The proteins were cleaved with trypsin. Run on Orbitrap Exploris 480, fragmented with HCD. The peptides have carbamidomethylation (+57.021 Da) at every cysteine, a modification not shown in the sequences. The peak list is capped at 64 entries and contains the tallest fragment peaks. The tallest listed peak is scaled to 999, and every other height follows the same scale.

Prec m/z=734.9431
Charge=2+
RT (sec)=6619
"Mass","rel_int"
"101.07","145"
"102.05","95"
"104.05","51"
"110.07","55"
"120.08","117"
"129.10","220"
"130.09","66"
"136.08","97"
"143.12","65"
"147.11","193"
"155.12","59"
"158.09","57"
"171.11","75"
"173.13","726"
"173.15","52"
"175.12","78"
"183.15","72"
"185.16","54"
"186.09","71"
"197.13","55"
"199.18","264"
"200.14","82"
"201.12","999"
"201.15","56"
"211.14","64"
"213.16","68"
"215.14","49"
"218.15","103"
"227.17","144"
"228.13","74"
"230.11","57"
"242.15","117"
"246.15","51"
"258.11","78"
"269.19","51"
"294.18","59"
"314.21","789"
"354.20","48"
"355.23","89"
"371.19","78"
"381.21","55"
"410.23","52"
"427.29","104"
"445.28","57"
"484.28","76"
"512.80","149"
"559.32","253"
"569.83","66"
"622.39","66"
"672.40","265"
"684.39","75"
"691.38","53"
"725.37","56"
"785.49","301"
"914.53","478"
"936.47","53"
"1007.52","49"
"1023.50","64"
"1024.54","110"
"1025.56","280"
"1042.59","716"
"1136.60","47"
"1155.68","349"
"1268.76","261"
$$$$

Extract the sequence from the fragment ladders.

Precursor m/z 734.9431, charge 2+, neutral mass 1467.872 Da.

In the y series, reading runs from the C-terminus and begins at water plus a proton (19.018):
y1 147.11: +128.09 = K
y2 218.15: +71.04 = A
y4 445.28: +227.13 = a gap, perhaps A + R, or L/I + N, or Q + V
y5 559.32: +114.04 = N
y6 672.40: +113.08 = L/I
y7 785.49: +113.09 = L/I
y8 914.53: +129.04 = E
y9 1042.59: +128.06 = Q
y10 1155.68: +113.09 = L/I
y11 1268.76: +113.08 = L/I
Step from the final y ion to the whole peptide (MH+): 200.12 = a gap, perhaps L/I + S, or T + V

b ions, from the N-terminus, starting at a proton (1.007):
b2 201.12: +200.11 = a gap, perhaps L/I + S, or T + V
b3 314.21: +113.09 = L/I
b4 427.29: +113.08 = L/I
b6 684.39: +257.10 = a gap, perhaps A + W, or C(+57.02) + P, or E + Q

Reading, N- to C-terminus: {200.11}LLQELLN{227.13}AK (unresolved stretches are given as masses). L stands for leucine or isoleucine, which have the same mass.

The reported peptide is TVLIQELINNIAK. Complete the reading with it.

The gap of 200.11 is TV, calculated 200.116.
The gap of 227.13 is NI, calculated 227.127.
Peptide mass: 1467.866 Da (calculated).

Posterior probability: 99%
Annotation:
147.11	y_1
218.15	y_2
445.28	y_4
559.32	y_5
672.40	y_6
785.49	y_7
914.53	y_8
1042.59	y_9
1155.68	y_10
1268.76	y_11
201.12	b_2
314.21	b_3
427.29	b_4
684.39	b_6
129.10	y_1-H2O
130.09	y_1-NH3
200.14	y_2-H2O
1025.56	y_9-NH3
512.80	y_9-H2O++
569.83	y_10-NH3++
173.13	a_2
185.16	int VL-CO
199.18	int LI-CO
213.16	int VL
227.17	int LI
228.13	int IN
230.11	int QE-CO
242.15	int IQ
258.11	int QE
355.23	int LIQ
371.19	int IQE
484.28	int LIQE
101.07	imm. Q
102.05	imm. E